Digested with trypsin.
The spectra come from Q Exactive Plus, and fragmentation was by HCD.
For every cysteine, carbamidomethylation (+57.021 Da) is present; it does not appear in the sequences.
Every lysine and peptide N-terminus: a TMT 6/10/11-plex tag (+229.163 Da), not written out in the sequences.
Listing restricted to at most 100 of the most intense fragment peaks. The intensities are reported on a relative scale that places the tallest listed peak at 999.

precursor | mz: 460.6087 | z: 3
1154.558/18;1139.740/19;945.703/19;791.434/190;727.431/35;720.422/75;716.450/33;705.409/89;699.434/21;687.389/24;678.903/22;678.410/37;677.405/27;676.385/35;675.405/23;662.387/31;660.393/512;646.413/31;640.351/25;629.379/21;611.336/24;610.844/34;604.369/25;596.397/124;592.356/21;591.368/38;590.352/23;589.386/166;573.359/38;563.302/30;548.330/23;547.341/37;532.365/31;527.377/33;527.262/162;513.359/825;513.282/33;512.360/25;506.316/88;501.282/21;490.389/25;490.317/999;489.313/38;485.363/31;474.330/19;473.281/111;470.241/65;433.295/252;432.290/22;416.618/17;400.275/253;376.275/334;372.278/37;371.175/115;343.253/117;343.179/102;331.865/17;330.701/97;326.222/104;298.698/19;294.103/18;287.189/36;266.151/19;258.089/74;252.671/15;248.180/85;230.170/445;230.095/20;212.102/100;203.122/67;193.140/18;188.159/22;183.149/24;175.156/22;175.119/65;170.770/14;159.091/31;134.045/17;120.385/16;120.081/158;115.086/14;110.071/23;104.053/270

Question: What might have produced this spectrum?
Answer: GLLM[Oxidation]MVNK - 99%

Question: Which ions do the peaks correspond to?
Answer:
104.053 → M immonium
230.170 → whole tag
287.189 → b1
372.278 → a2
376.275 → y1
400.275 → b2
485.363 → a3
490.317 → y2
513.359 → b3
589.386 → y3
596.397 → b4-CH4SO
660.393 → b4
720.422 → y4
727.431 → b5-CH4SO
791.434 → b5

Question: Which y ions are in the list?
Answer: y1, y2, y3 and y4.

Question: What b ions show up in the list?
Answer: b1, b2, b3, b4 and b5.